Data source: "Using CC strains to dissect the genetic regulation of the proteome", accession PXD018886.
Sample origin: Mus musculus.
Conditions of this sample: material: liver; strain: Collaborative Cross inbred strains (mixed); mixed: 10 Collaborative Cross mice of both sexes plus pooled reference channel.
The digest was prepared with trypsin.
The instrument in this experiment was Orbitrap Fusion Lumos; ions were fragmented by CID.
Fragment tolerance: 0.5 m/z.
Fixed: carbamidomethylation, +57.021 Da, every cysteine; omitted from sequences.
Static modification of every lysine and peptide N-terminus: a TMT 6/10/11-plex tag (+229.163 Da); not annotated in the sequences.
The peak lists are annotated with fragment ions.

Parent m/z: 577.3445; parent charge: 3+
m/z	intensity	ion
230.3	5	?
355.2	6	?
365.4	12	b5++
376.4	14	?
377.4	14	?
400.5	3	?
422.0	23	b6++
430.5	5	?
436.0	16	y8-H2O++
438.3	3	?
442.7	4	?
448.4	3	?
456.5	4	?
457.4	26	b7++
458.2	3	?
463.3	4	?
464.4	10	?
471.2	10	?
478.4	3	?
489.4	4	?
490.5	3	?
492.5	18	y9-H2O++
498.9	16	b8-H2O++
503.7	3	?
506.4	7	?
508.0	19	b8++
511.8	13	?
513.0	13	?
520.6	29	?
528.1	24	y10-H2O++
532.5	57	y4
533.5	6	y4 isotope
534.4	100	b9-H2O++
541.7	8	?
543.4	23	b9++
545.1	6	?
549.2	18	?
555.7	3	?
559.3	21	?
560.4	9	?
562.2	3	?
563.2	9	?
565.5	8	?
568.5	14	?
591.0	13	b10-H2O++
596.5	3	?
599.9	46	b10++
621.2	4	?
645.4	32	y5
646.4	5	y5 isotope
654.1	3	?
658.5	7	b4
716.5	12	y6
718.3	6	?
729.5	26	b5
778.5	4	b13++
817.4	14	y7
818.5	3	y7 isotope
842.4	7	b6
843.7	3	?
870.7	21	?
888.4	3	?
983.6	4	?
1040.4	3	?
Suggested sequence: SPPFALATALPFLR
Probability correct: 99%
Modifications: only the fixed ones; Chemical formula: C81[13C]4H133N18[15N]O19; Explained intensity: 62%; Backbone bonds with an ion: 8 of 13